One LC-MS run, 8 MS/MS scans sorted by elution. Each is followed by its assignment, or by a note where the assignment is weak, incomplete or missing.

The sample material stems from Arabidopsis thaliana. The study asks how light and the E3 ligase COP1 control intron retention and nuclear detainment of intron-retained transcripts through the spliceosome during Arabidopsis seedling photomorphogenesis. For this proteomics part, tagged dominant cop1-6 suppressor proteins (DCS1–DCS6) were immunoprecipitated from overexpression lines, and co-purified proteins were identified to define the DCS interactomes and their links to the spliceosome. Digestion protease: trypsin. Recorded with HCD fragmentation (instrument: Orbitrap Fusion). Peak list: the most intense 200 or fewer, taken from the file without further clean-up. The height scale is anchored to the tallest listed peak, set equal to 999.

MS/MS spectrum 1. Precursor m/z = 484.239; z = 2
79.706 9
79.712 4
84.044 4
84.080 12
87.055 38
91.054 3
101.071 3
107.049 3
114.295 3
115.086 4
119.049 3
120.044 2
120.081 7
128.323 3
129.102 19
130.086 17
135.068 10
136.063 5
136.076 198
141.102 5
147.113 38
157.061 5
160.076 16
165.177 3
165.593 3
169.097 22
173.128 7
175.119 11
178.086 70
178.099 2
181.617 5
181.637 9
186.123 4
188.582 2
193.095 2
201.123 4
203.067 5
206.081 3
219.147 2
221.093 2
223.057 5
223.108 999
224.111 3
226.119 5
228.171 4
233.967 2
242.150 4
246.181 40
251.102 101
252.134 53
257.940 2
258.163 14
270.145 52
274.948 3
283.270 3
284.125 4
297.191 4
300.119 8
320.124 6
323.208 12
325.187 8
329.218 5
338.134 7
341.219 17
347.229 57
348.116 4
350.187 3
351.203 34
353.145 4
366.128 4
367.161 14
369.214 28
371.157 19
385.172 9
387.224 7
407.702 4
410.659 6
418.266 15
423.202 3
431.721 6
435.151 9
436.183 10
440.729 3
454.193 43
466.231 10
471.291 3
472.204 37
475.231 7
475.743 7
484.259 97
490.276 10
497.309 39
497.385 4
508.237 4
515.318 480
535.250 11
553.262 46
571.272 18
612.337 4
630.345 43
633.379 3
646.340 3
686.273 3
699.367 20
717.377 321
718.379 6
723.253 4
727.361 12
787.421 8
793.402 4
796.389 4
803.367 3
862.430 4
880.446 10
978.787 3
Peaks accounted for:
y1 +K	147.113
y2 +V	246.181
y3 +T	347.229
y4 +A	418.266
y5 +P	515.318
y5++	258.163
y6 +D	630.345
y7 +S	717.377
y8 +Y	880.446
y8++	440.729
b2 +SY	251.102
b3 +S	338.134
y1-H2O	129.102
y1-NH3	130.086
y2-H2O	228.171
y3-H2O	329.218
y4-NH3++	201.123
y5-H2O	497.309
y6-H2O	612.337
y7-H2O	699.367
y7-H2O++	350.187
y8-H2O	862.430
y8-H2O++	431.721
b3-H2O	320.124
b4-H2O	435.151
a2	223.108
parent-H2O++	475.231
int. PA-CO	141.102
int. PA	169.097
int. SD	203.067
int. PAT-H2O	252.134
int. PAT	270.145
int. DPA	284.125
int. SDP	300.119
int. YSD-H2O	348.116
int. YSD	366.128
int. PATV	369.214
int. SDPA	371.157
int. DPAT	385.172
immonium K-NH3	84.080
immonium Y	136.076
a2 iso1	224.111
y7 iso1	718.379
Ranking:
1. SYSDPATVK: very high
PTMs: none
Intensity explained: 79%
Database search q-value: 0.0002
Source protein: Photosystem II CP47 reaction center protein (psbB, P56777)
Organism: Arabidopsis thaliana
Neutral mass: 966.463 Da

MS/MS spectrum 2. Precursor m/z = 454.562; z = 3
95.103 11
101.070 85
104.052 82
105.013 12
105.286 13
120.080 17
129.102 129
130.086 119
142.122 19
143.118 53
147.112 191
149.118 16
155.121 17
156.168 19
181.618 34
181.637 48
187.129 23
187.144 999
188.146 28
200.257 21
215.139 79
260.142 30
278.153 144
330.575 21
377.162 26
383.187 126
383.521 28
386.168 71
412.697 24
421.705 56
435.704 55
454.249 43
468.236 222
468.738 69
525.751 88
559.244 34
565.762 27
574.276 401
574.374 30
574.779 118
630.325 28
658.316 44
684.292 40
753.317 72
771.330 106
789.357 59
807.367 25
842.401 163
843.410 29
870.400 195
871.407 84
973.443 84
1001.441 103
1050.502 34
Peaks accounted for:
y1 +K	147.112
y2 +M	278.153
y8++	468.236
y9 +D	1050.502
y9++	525.751
y10++ +P	574.276
y10+++	383.187
b2 +TL	215.139
y1-H2O	129.102
y1-NH3	130.086
y2-H2O	260.142
y10-NH3++	565.762
a2	187.144
immonium M	104.052
a2 iso1	188.146
y10+++ iso1	383.521
y8++ iso1	468.738
y10++ iso1	574.779
Ranking:
1. TLPDGREESVMK: high
PTMs: none
Intensity explained: 62%
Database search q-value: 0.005
Neutral mass: 1360.664 Da

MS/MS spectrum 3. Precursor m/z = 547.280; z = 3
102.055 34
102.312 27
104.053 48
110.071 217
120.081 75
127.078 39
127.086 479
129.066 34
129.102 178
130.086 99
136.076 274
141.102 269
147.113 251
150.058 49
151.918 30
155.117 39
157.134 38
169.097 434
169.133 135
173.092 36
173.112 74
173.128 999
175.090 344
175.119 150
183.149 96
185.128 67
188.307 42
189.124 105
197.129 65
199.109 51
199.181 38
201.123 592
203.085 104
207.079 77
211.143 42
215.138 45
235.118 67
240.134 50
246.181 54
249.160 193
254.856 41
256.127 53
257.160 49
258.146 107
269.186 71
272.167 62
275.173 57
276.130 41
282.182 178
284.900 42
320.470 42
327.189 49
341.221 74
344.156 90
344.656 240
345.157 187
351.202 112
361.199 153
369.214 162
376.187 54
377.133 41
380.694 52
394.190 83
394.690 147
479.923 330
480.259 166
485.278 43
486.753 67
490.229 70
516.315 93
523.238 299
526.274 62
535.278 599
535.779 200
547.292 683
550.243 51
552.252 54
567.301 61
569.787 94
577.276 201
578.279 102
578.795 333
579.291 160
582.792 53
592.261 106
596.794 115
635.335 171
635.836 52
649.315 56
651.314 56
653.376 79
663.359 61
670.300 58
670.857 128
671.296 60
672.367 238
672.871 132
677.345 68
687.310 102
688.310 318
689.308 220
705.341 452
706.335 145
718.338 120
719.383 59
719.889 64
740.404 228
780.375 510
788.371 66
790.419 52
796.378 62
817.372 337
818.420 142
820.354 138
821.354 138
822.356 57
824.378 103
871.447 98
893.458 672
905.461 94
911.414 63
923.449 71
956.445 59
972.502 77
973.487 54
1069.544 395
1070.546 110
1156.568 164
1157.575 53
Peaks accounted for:
y1 +K	147.113
y2 +V	246.181
y3++ +V	173.128
y5 +GN	516.315
y6 +H	653.376
y6++	327.189
y7 +S	740.404
y8 +M	871.447
y9 +T	972.502
y9++	486.753
y10 +P	1069.544
y10++	535.278
y11 +S	1156.568
y11++	578.795
y12++ +L	635.335
y13++ +A	670.857
y14++ +P	719.383
y14+++	479.923
b2 +AM	203.085
y1-H2O	129.102
y1-NH3	130.086
y10-H2O++	526.274
y11-H2O++	569.787
a2	175.090
int. PAL	282.182
int. PALS	369.214
immonium M	104.053
immonium H	110.071
y14+++ iso1	480.259
y10++ iso1	535.779
y11++ iso1	579.291
y12++ iso1	635.836
y14++ iso1	719.889
y10 iso1	1070.546
y11 iso1	1157.575
Ranking:
1. AMPALSPTMSHGNVVK: very high
PTMs: none
Intensity explained: 35%
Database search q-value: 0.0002
Neutral mass: 1638.818 Da

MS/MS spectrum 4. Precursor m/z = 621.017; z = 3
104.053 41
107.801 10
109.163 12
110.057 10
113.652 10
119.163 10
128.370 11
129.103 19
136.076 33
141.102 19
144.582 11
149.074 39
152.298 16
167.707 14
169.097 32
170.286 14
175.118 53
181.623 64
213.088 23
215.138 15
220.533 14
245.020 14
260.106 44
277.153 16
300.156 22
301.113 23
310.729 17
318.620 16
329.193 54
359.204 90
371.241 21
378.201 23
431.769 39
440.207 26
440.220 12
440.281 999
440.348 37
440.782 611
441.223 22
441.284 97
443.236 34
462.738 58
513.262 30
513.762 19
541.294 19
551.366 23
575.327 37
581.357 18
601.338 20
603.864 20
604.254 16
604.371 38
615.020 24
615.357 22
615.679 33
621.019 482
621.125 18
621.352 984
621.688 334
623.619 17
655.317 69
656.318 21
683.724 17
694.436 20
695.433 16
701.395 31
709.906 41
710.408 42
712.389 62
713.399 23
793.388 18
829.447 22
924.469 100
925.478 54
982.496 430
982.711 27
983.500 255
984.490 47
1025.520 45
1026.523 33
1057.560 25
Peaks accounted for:
y1 +R	175.118
y3 +PG	329.193
y8++	440.281
y11++ +VLD	603.864
y13++ +PD	709.906
b4	443.236
b6 +PD	655.317
b9 +VLD	982.496
y5-NH3	581.357
y6-NH3	694.436
y8-NH3++	431.769
y13-NH3++	701.395
parent-H2O+++	615.020
parent+++	621.019
int. PA-CO	141.102
int. PA	169.097
int. PD	213.088
int. PALLR	551.366
y8++ iso1	440.782
y8++ iso2	441.284
parent-H2O+++ iso1	615.357
parent+++ iso1	621.352
parent+++ iso2	621.688
b6 iso1	656.318
y13++ iso1	710.408
b9 iso1	983.500
Ranking:
1. ATNRPDVLDPALLRPGR: high
PTMs: none
Intensity explained: 76%
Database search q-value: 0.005
Neutral mass: 1860.029 Da

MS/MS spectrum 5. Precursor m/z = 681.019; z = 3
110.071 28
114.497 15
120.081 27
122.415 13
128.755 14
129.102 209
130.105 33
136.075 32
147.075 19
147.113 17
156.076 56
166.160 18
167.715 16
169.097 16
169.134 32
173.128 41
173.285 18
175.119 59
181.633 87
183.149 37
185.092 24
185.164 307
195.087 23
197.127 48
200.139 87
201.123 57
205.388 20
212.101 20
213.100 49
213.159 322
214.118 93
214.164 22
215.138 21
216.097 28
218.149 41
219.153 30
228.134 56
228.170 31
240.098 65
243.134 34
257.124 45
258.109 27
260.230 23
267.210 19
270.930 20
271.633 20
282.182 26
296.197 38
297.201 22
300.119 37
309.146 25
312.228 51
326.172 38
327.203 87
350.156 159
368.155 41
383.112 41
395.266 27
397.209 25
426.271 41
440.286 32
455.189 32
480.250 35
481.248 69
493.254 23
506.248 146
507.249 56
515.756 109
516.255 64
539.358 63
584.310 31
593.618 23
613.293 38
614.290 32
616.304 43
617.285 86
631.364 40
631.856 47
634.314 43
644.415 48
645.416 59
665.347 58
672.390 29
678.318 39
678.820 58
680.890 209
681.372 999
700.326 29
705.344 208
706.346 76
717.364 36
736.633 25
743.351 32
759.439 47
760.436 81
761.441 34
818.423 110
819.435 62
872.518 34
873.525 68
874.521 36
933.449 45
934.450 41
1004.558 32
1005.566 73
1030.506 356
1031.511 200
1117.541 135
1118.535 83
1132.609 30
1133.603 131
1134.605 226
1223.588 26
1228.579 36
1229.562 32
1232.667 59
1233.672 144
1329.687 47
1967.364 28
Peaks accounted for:
y1 +H	156.076
y2 +G	213.100
y3 +H	350.156
y5 +GV	506.248
y6 +Q	634.314
y7 +A	705.344
y8 +I	818.423
y9 +D	933.449
y10 +P	1030.506
y10++	515.756
y11 +S	1117.541
b2 +VL	213.159
b3 +V	312.228
b4 +N	426.271
b5 +I	539.358
y2-H2O	195.087
y6-NH3	617.285
y6-NH3++	309.146
y12-NH3	1228.579
y13-H2O++	678.318
y13-NH3++	678.820
a2	185.164
int. SP	185.092
int. NI-CO	200.139
int. VN	214.118
int. IE-CO	215.138
int. QS	216.097
int. NI	228.134
int. EQ-H2O	240.098
int. IE	243.134
int. QQ	257.124
int. EQ	258.109
int. SPD	300.119
int. PDI	326.172
int. LVN	327.203
int. PDIA	397.209
int. LVNI	440.286
immonium H	110.071
b2 iso1	214.164
y5 iso1	507.249
y10++ iso1	516.255
y7 iso1	706.346
y9 iso1	934.450
y10 iso1	1031.511
y11 iso1	1118.535
Ranking:
1. VLVNIEQQSPDIAQGVHGH: very high
PTMs: none
Intensity explained: 46%
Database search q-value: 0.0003
Neutral mass: 2040.035 Da

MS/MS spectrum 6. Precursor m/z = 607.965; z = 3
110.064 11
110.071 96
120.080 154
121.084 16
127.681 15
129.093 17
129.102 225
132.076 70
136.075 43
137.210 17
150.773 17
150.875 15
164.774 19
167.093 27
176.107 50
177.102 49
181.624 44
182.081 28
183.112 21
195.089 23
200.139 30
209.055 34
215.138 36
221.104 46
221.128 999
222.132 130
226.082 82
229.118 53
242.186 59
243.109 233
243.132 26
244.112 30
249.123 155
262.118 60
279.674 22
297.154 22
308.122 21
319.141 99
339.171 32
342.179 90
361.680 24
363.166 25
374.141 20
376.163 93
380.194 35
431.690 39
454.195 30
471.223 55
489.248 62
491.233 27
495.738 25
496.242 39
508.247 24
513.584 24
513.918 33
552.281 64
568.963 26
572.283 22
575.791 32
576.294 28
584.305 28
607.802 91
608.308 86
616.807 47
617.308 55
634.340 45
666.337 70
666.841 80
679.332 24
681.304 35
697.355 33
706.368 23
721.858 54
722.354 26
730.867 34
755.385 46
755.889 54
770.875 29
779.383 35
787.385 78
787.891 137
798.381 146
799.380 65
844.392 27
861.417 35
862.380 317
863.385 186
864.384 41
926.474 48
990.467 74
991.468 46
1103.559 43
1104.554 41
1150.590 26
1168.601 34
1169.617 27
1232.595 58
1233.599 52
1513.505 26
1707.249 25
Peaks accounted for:
y1 +Y	182.081
y2 +H	319.141
y3 +G	376.163
y4 +I	489.248
y7 +PEM[Oxidation]	862.380
y7++	431.690
y8 +K	990.467
y8++	495.738
y9 +I	1103.559
y9++	552.281
y10 +E	1232.595
y10++	616.807
y11++ +V	666.337
y13++ +NQ	787.385
b2 +TF	249.123
b3 +N	363.166
b4 +Q	491.233
y7-CH4SO	798.381
y8-CH4SO	926.474
y11-CH4SO++	634.340
y12-NH3++	721.858
y13-CH4SO++	755.385
b5-H2O	572.283
b10-H2O	1168.601
a2	221.128
int. GH-CO	167.093
int. GH	195.089
int. EI-CO	215.138
int. VE	229.118
int. IK	242.186
int. NQ	243.109
int. EI	243.132
int. FN	262.118
int. NQV	342.179
int. PEM[Oxidation]	374.141
int. NQVE	471.223
int. PEM[Oxidation]IGH	681.304
immonium H	110.071
immonium F	120.080
immonium Y	136.075
immonium F iso1	121.084
a2 iso1	222.132
int. NQ iso1	244.112
y10++ iso1	617.308
y11++ iso1	666.841
y12-NH3++ iso1	722.354
y13-CH4SO++ iso1	755.889
y13++ iso1	787.891
y7-CH4SO iso1	799.380
y7 iso1	863.385
y7 iso2	864.384
y8 iso1	991.468
y9 iso1	1104.554
y10 iso1	1233.599
Ranking:
1. TFNQVEIKPEM[Oxidation]IGHY: very high
PTMs: oxidation on M11
Intensity explained: 73%
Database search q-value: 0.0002
Neutral mass: 1820.873 Da

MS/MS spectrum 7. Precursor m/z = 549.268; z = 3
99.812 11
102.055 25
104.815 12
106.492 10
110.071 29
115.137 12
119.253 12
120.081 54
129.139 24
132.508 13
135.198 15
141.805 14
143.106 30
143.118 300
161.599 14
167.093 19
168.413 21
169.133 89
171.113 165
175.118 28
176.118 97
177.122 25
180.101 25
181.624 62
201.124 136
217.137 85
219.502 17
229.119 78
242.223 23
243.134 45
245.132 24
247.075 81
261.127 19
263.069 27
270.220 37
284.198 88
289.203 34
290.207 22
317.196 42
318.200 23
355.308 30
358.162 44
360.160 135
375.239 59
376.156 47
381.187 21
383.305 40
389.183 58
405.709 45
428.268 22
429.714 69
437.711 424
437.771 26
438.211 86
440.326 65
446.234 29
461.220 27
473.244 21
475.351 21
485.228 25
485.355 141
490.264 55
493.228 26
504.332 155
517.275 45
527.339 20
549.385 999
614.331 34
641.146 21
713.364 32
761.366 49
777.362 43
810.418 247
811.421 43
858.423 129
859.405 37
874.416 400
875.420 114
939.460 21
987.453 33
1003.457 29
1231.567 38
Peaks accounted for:
y1 +R	175.118
y3 +SL	375.239
y4 +D	490.264
y7 +GT[Dehydrated]M[Oxidation]	777.362
y7++	389.183
y8 +P	874.416
y8++	437.711
y9 +E	1003.457
y11 +DL	1231.567
b2 +AV	171.113
b3 +L	284.198
y4-NH3	473.244
y7-CH4SO	713.364
y8-CH4SO	810.418
y8-CH4SO++	405.709
y9-CH4SO	939.460
y9-H2O++	493.228
a2	143.118
int. DLE	358.162
int. LMD	360.160
immonium E	102.055
y8++ iso1	438.211
y8-CH4SO iso1	811.421
y8 iso1	875.420
Ranking:
1. AVLMDLEPGT[Dehydrated]M[Oxidation]DSLR: low
2. AVLMDLEPGT[Dehydrated]M[Oxidation]DSIR: low
The sequence fits with Ile and with Leu.
Neutral mass: 1644.782 Da

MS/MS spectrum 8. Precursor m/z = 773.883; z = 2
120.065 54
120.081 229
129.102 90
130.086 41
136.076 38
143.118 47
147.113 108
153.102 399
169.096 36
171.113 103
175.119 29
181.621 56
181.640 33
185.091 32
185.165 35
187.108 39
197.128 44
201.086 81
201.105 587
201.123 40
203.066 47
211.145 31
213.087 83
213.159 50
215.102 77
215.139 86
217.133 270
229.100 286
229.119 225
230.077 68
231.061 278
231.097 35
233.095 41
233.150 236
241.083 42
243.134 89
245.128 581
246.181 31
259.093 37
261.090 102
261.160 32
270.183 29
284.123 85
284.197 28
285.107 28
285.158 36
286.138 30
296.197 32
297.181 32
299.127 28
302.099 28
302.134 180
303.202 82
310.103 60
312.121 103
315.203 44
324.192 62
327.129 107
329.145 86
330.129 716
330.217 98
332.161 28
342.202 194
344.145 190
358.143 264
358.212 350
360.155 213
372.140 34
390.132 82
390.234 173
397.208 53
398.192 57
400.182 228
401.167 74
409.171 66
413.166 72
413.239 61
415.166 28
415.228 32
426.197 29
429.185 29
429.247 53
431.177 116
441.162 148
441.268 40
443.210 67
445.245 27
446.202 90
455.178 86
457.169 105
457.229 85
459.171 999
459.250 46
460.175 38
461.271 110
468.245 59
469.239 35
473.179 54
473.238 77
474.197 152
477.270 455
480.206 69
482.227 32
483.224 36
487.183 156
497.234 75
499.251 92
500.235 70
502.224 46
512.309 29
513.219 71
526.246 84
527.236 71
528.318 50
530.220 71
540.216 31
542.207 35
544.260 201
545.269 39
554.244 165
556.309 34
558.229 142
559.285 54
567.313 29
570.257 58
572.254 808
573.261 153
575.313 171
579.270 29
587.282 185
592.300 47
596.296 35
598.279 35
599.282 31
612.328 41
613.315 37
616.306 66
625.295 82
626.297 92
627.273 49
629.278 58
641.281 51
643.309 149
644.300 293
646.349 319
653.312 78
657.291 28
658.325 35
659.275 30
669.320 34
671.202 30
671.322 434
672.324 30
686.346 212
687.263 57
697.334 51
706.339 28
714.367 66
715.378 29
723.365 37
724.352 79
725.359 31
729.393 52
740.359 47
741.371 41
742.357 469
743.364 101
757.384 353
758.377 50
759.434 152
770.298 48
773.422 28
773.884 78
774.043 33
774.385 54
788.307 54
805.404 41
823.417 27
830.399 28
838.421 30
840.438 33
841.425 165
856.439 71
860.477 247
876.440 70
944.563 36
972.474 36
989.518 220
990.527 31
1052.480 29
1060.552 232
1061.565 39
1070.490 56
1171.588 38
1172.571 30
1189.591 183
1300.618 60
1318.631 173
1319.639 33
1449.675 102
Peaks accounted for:
y1 +T	120.065
y2 +I	233.150
y4 +PF	477.270
y5 +D	592.300
y6 +N	706.339
y7 +V	805.404
y8 +A	876.440
b2 +DD	231.061
b3 +V	330.129
b4 +E	459.171
b5 +L	572.254
b6 +V	671.322
b7 +A	742.357
b8 +V	841.425
b10 +ND	1070.490
y2-H2O	215.139
b3-H2O	312.121
b4-H2O	441.162
b5-H2O	554.244
b6-H2O	653.312
b7-H2O	724.352
b8-H2O	823.417
b10-H2O	1052.480
a2	203.066
a3	302.134
a4	431.177
a5	544.260
a7	714.367
parent++	773.884
int. LVA	284.197
int. VEL-H2O	324.192
int. NDP	327.129
int. VND	329.145
int. VEL	342.202
int. DVE	344.145
int. PFI	358.212
int. DPF	360.155
int. AVND	400.182
int. ELVA	413.239
int. VNDP	426.197
int. VELV	441.268
int. DVEL	457.229
int. DPFI	473.238
int. NDPF	474.197
immonium F	120.081
b4 iso1	460.175
b5 iso1	573.261
b6 iso1	672.324
b7-H2O iso1	725.359
b7 iso1	743.364
parent++ iso1	774.385
Ranking:
1. DDVELVAVNDPFIT: very high
PTMs: none
Intensity explained: 42%
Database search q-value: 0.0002
Neutral mass: 1545.751 Da